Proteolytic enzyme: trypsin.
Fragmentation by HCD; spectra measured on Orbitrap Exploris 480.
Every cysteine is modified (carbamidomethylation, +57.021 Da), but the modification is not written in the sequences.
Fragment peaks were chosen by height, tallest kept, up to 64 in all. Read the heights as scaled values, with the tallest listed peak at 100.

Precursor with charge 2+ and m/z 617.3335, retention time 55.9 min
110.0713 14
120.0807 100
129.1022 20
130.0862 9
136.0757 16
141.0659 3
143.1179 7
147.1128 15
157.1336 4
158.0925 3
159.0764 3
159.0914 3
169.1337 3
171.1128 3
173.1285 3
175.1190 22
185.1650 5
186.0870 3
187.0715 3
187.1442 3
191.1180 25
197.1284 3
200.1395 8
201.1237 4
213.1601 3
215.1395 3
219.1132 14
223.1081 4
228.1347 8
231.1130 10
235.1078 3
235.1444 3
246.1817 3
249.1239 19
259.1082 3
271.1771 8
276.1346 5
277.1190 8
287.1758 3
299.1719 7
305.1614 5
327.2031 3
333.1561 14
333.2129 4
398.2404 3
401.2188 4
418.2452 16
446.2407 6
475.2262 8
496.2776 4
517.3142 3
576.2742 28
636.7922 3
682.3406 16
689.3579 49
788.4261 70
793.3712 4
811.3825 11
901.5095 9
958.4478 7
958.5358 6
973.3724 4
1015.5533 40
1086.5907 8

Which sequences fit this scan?
FAGGIVITANDR
Conf.: 99%

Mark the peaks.
120.0807: imm. F
143.1179: int. GI-CO
158.0925: y1-NH3
171.1128: int. GI
175.1190: y1
185.1650: int. IV-CO
186.0870: int. AN
187.1442: int. IT-CO
191.1180: a2
197.1284: int. IT-H2O
213.1601: int. IV
215.1395: int. IT
219.1132: b2
228.1347: int. GGI
276.1346: b3
299.1719: int. AGGI
305.1614: a4
327.2031: int. GGIV
333.1561: b4
418.2452: a5
446.2407: b5
475.2262: y4
576.2742: y5
689.3579: y6
788.4261: y7
901.5095: y8
958.5358: y9
1015.5533: y10
1086.5907: y11

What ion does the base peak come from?
m/z 120.0807 is labelled imm. F, which refers to the immonium ion of phenylalanine.

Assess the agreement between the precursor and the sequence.
From the calculated m/z, 617.3329, an error of +0.9 ppm follows.

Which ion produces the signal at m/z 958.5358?
The ion y9 accounts for m/z 958.5358: the last 9 residues (GIVITANDR), charge 1+.